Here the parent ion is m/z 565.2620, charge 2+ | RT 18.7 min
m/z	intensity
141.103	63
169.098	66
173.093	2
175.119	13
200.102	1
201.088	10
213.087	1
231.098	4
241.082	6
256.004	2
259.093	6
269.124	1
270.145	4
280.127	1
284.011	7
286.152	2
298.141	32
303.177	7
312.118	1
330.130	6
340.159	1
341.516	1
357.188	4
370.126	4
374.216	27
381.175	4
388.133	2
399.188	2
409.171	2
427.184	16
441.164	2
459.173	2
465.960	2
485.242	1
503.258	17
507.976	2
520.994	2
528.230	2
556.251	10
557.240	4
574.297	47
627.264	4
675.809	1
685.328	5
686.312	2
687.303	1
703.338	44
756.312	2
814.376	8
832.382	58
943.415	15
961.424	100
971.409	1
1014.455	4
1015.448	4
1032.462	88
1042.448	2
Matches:
1. PAEEEAEAQR (0.99)
Modifications: none | Elemental formula: C45H72N14O20 | Mass error: +4.2 ppm | Bonds covered: 9 of 9 | Protein: Protein FAM43A (FAM43A, Q8N2R8) | Organism: Homo sapiens | Neutral mass: 1128.509 Da | Residues the ladder does not order: none
Identified fragments: 175.119 -> y1 +R | 303.177 -> y2 +Q | 374.216 -> y3 +A | 503.258 -> y4 +E | 574.297 -> y5 +A | 703.338 -> y6 +E | 832.382 -> y7 +E | 961.424 -> y8 +E | 1032.462 -> y9 +A | 169.098 -> b2 +PA | 298.141 -> b3 +E | 427.184 -> b4 +E | 627.264 -> b6 +EA | 756.312 -> b7 +E | 286.152 -> y2-17 | 357.188 -> y3-17 | 685.328 -> y6-18 | 686.312 -> y6-17 | 814.376 -> y7-18 | 943.415 -> y8-18 | 1014.455 -> y9-18 | 280.127 -> b3-18 | 409.171 -> b4-18 | 141.103 -> a2 | 270.145 -> a3 | 399.188 -> a4 | 556.251 -> p-18^2+ | 173.093 -> int AE-28 | 200.102 -> int AQ | 201.088 -> int AE | 231.098 -> int EE-28 | 241.082 -> int EE-18 | 259.093 -> int EE | 312.118 -> int AEE-18 | 330.130 -> int AEE | 459.173 -> int AEEE

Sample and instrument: This one is from Homo sapiens. Fragmentation type: HCD.